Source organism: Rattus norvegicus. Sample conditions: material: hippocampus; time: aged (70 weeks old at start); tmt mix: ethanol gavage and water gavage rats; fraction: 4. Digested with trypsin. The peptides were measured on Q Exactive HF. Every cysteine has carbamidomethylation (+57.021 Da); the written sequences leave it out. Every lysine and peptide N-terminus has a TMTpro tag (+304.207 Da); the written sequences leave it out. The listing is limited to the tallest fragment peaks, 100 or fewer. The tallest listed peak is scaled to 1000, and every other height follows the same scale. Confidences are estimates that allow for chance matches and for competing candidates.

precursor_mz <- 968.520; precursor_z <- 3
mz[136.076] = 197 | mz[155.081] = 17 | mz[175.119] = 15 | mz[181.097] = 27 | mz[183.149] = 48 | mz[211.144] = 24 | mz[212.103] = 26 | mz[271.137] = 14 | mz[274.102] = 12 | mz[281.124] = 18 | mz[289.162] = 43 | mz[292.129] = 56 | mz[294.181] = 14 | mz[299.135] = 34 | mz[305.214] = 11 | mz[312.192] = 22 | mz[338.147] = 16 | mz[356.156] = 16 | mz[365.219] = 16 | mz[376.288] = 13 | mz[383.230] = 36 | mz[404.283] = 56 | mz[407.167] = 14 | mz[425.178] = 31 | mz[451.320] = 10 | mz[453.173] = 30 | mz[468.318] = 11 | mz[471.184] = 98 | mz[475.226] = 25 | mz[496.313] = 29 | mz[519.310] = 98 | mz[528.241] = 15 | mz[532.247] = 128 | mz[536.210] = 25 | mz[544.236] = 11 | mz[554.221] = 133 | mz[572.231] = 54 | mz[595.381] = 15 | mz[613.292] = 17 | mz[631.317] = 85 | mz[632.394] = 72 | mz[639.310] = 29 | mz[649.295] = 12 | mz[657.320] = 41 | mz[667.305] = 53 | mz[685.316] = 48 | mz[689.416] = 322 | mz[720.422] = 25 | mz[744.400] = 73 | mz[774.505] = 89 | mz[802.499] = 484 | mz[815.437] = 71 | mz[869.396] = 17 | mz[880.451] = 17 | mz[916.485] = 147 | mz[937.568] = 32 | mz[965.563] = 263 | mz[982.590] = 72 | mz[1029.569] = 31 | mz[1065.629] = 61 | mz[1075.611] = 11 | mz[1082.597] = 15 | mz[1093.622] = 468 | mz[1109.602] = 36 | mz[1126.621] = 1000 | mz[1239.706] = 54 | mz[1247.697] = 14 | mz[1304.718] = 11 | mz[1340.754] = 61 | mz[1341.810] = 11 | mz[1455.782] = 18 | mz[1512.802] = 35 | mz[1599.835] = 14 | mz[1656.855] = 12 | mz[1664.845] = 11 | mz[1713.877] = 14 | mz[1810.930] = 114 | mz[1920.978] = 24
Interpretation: VDLGIYQPGGSGDTIPITALVGGEGGR (secure)
PTMs: only the fixed ones; Monoisotopic mass: 2902.5361 Da; Cleavages seen: 24 of 26; Protein: Misshapen-like kinase 1 (Mink1, F1LP90); Neutral mass: 2902.538 Da; Peptide ends: one end was not made by the enzyme; Order not shown by the fragments: G23-E24
Peak annotations: 136.076 imm(Y), 155.081 int PG, 175.119 y1, 183.149 int IP-CO, 211.144 int IP, 212.103 int PGG, 274.102 int GDT, 289.162 y3, 292.129 int YQ, 294.181 int TIP-H2O, 299.135 int PGGS, 305.214 tag ion, 312.192 int TIP, 356.156 int PGGSG, 376.288 a1, 383.230 int PITA, 404.283 b1, 471.184 int PGGSGD, 475.226 y5, 496.313 int PITAL, 519.310 b2, 532.247 y6, 595.381 int PITALV, 631.317 y7, 632.394 b3, 689.416 b4, 744.400 y8, 774.505 a5, 802.499 b5, 815.437 y9, 916.485 y10, 937.568 a6, 965.563 b6, 1029.569 y11, 1065.629 a7, 1075.611 b7-H2O, 1093.622 b7, 1109.602 y12-NH3, 1126.621 y12, 1239.706 y13, 1247.697 b9, 1304.718 b10, 1340.754 y14, 1455.782 y15, 1512.802 y16, 1599.835 y17, 1656.855 y18, 1664.845 b14, 1713.877 y19, 1810.930 y20, 1920.978 y21-H2O